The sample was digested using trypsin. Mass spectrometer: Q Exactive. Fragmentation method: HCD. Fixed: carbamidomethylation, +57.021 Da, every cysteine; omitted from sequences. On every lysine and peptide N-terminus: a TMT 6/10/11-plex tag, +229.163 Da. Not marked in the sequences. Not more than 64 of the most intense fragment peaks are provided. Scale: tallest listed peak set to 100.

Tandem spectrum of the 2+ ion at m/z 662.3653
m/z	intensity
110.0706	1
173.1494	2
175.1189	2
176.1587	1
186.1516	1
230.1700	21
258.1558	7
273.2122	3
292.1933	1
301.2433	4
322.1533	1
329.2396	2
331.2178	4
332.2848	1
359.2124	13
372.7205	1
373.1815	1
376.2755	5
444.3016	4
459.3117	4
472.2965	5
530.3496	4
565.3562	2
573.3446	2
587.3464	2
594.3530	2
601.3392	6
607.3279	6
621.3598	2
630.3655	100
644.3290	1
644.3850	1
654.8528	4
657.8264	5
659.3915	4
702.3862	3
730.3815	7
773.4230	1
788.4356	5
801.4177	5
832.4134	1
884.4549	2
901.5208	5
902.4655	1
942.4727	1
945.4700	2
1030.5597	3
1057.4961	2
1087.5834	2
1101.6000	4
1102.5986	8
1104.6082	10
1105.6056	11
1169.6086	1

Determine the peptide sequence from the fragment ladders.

The precursor ion at m/z 662.3653 carries charge 2+, so its neutral mass is 1322.716 Da.

b ions, from the N-terminus, starting at a proton (1.007):
b1 359.2124: +358.2051 = E with the terminal +229.16
b2 472.2965: +113.0841 = L/I
b3 601.3392: +129.0427 = E
b4 730.3815: +129.0423 = E
b5 801.4177: +71.0362 = A
From the last b ion to the whole peptide (MH+, less water): 504.30 = a gap, perhaps K(+229.16) + M(+15.99)

What the steps support is ELEEA<504.30>; they leave the rest open. Mass does not tell L from I, so L stands for either.

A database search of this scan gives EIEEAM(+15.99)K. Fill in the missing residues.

504.30: M(+15.99)K(+229.16), 504.293 by calculation
The whole peptide comes to 1322.716 Da, against 1322.716 measured.

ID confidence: near certain, 99%
Labelled peaks:
- y1, 376.2755
- y3, 594.3530
- b1, 359.2124
- b2, 472.2965
- b3, 601.3392
- b4, 730.3815
- b5, 801.4177
- y2-CH4SO, 459.3117
- y3-CH4SO, 530.3496
- y4-CH4SO, 659.3915
- y5-CH4SO, 788.4356
- y6-CH4SO, 901.5208
- b6-CH4SO, 884.4549
- a1, 331.2178
- a2, 444.3016
- a3, 573.3446
- a4, 702.3862
- a5, 773.4230
- parent-CH4SO++, 630.3655
- intact tag, 230.1700